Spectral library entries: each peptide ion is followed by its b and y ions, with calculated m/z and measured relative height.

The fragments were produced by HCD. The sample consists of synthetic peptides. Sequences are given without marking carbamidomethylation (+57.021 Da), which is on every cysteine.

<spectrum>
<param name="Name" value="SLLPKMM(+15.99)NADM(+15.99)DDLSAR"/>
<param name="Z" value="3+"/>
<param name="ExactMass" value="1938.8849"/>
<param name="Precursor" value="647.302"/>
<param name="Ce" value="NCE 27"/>
<mz>175.119 201.123 246.156 314.207 333.188 412.184 446.272 469.698 501.759 505.216 559.273 561.299 676.326 765.323 813.850 823.361 870.392 931.474 938.388 1009.425</mz>
<RelativeIntensity>4 52 1 18 8 4 11 4 2 2 4 8 17 6 100 9 29 2 10 4</RelativeIntensity>
<ann>"y1" "b2" "y2" "b3" "y3" "y7 2+" "y4" "y8 2+" "b9 2+" "y9 2+" "b10 2+" "y5" "y6" "y13 2+" "y14 2+" "y7" "y15 2+" "b8" "y8" "y9"</ann>
</spectrum>

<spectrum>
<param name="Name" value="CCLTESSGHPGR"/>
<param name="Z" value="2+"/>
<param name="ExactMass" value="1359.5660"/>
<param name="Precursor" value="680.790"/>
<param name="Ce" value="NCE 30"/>
<mz>175.119 321.069 329.193 434.153 610.306 697.338 826.380 927.428 1032.387 1040.512</mz>
<RelativeIntensity>15 58 87 16 15 48 48 100 15 65</RelativeIntensity>
<ann>"y1" "b2" "y3" "b3" "y6" "y7" "y8" "y9" "b9" "y10"</ann>
</spectrum>

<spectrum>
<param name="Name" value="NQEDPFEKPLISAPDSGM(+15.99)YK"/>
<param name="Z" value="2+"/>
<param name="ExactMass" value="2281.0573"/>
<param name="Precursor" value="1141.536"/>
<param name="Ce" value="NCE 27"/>
<mz>243.109 372.151 487.178 601.265 813.345 860.342 898.450 955.964 971.414 988.437 1084.498 1084.514 1085.490 1294.635 1311.658 1422.730 1469.727</mz>
<RelativeIntensity>17 17 43 55 61 48 100 19 46 26 21 21 16 92 17 20 17</RelativeIntensity>
<ann>"b2" "b3" "b4" "y5" "y7" "b7" "y16 2+" "y17 2+" "y9" "b8" "y10" "y19 2+" "b9" "y12" "b11" "y13" "b13"</ann>
</spectrum>

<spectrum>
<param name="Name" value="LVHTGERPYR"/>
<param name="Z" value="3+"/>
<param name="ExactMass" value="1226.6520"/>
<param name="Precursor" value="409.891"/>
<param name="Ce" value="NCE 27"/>
<mz>175.119 213.160 218.121 296.172 319.169 338.182 350.219 360.693 389.204 397.219 435.235 439.728 451.266 508.257 527.277 557.791 591.336 777.400 878.448</mz>
<RelativeIntensity>2 5 1 2 1 1 3 1 6 1 3 30 1 100 1 22 1 1 1</RelativeIntensity>
<ann>"y1" "b2" "y3 2+" "y4 2+" "b6 2+" "y2" "b3" "y5 2+" "y6 2+" "b7 2+" "y3" "y7 2+" "b4" "y8 2+" "b9 2+" "y9 2+" "y4" "y6" "y7"</ann>
</spectrum>

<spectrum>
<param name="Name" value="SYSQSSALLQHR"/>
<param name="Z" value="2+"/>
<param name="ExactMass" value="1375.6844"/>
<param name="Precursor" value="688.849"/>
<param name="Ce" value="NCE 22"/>
<mz>175.119 251.103 312.178 338.135 440.236 520.286 553.225 553.320 563.802 640.257 645.333 666.405 737.442 911.506 937.463 1039.564 1065.521 1126.596 1202.580</mz>
<RelativeIntensity>10 15 21 8 28 16 11 25 100 2 3 21 24 45 6 9 7 21 9</RelativeIntensity>
<ann>"y1" "b2" "y2" "b3" "y3" "y9 2+" "b5" "y4" "y10 2+" "b6" "y11 2+" "y5" "y6" "y8" "b9" "y9" "b10" "y10" "b11"</ann>
</spectrum>

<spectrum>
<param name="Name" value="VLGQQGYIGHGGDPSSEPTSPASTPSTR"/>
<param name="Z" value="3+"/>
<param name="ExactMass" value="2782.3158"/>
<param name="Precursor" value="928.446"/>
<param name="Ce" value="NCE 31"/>
<mz>175.119 213.160 270.181 363.199 398.240 408.714 452.230 460.251 526.298 551.280 561.299 583.320 641.812 648.331 719.368 746.383 751.360 816.421 841.892 859.467 903.453 934.424 962.935 1004.501 1019.477 1053.548 1101.009 1101.553 1110.569 1129.520 1167.591 1193.549 1230.596 1282.617 1286.089 1317.628 1404.660 1466.702 1501.713 1682.777 1730.783</mz>
<RelativeIntensity>6 27 5 3 8 19 10 26 7 36 10 2 5 22 13 4 7 100 3 3 37 5 9 20 7 6 3 91 2 9 2 7 6 18 15 8 2 3 18 10 3</RelativeIntensity>
<ann>"y1" "b2" "b3" "y3" "b4" "y8 2+" "y9 2+" "y4" "b5" "y11 2+" "y5" "b6" "b13 2+" "y6" "y7" "b7" "y15 2+" "y8" "b17 2+" "b8" "y9" "y19 2+" "y20 2+" "y10" "y21 2+" "b10" "y22 2+" "y11" "b11" "y23 2+" "b12" "y24 2+" "y12" "b13" "y26 2+" "y13" "y14" "b15" "y15" "b17" "y18"</ann>
</spectrum>